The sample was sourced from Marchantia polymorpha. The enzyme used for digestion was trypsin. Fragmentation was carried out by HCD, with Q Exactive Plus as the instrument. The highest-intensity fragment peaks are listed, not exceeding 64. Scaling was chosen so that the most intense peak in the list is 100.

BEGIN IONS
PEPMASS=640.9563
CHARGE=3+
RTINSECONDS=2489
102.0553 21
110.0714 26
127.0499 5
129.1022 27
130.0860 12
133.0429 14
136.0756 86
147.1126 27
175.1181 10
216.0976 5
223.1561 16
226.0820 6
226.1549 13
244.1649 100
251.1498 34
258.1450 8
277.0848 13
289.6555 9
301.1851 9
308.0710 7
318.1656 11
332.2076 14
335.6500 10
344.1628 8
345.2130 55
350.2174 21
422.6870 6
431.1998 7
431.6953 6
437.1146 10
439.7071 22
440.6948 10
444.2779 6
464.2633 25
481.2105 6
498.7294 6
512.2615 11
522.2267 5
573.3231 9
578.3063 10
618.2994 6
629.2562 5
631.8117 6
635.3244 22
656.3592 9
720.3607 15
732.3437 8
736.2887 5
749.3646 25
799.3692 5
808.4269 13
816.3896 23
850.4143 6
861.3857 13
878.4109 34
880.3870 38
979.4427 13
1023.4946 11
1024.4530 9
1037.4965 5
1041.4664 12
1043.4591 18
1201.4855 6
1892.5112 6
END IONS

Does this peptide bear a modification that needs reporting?
Yes. Mods: carbamidomethylation on C10 and oxidation on M11.

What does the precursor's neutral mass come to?
1919.847 Da, found by subtracting 1.00728 from the m/z and multiplying the difference by 3.

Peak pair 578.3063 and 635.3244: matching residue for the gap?
Between the peaks lies a gap of 57.0181, matching glycine (G), for which the residue mass is 57.0215.

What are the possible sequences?
HLVNNGNEYC[Carbamidomethyl]M[Oxidation]EVTPK, 99%

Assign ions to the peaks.
ion	m/z
imm E	102.0553
imm H	110.0714
y1-H2O	129.1022
y1-NH3	130.0860
imm C(cam)	133.0429
imm Y	136.0756
y1	147.1126
a2	223.1561
y2-H2O	226.1549
y2	244.1649
b2	251.1498
int(M[Oxidation]E)	277.0848
b5²⁺	289.6555
int(C[Carbamidomethyl]M[Oxidation])	308.0710
b6²⁺	318.1656
b3-H2O	332.2076
y3	345.2130
b3	350.2174
b8-NH3²⁺	431.1998
y7-H2O²⁺	431.6953
int(C[Carbamidomethyl]M[Oxidation]E)	437.1146
b8²⁺	439.7071
y7²⁺	440.6948
y4	444.2779
b4	464.2633
y8²⁺	522.2267
y5	573.3231
b5	578.3063
b6-NH3	618.2994
b6	635.3244
y6-CH4SO	656.3592
y6	720.3607
b7-NH3	732.3437
b7	749.3646
y7-CH4SO	816.3896
a8	850.4143
b8-NH3	861.3857
b8	878.4109
y7	880.3870
b9-NH3	1024.4530
b9	1041.4664
y8	1043.4591
b10	1201.4855

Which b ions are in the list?
b2, b3, b4, b5, b6, b7, b8, b9 and b10.